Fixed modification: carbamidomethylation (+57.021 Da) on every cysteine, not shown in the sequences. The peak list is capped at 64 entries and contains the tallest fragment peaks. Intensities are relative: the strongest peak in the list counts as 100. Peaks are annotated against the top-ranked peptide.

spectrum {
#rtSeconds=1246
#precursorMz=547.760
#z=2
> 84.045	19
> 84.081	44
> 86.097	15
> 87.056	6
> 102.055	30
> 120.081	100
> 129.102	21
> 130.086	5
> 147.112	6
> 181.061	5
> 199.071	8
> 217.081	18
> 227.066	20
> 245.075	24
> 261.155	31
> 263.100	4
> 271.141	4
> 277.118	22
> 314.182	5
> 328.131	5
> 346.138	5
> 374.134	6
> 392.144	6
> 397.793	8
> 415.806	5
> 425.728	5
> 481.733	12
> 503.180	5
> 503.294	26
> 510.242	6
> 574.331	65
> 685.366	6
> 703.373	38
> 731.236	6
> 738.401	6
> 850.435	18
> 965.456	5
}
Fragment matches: 147.112 -> y1, 261.155 -> y2, 503.294 -> y3, 574.331 -> y4, 703.373 -> y5, 850.435 -> y6, 425.728 -> y6++, 965.456 -> y7, 245.075 -> b2, 392.144 -> b3, 129.102 -> y1-H2O, 130.086 -> y1-NH3, 685.366 -> y5-H2O, 227.066 -> b2-H2O, 374.134 -> b3-H2O, 503.180 -> b4-H2O, 102.055 -> a1, 217.081 -> a2, 263.100 -> DF internal, 277.118 -> FE internal, 314.182 -> AK(+114.04) internal, 84.045 -> immonium E-H2O, 84.081 -> immonium K-NH3, 87.056 -> immonium N, 120.081 -> immonium F
Candidate peptides:
1. EDFEAK(+114.04)NK, probability 99%
Modified residues: a diglycine remnant of ubiquitin on K6
Elemental formula: C46H71N13O18
Source protein: Bridging integrator 3 (Bin3, Q9JI08)
Residues: 170-177
Residues the ladder does not order: none

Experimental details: Derived from Mus musculus. Sample conditions: material: macrophages; treatment: interleukin-4; extract: K-ε-GG ubiquitin remnant peptide enrichment. Peptides were produced with trypsin as the protease. Spectra from Q Exactive, fragmentation method HCD.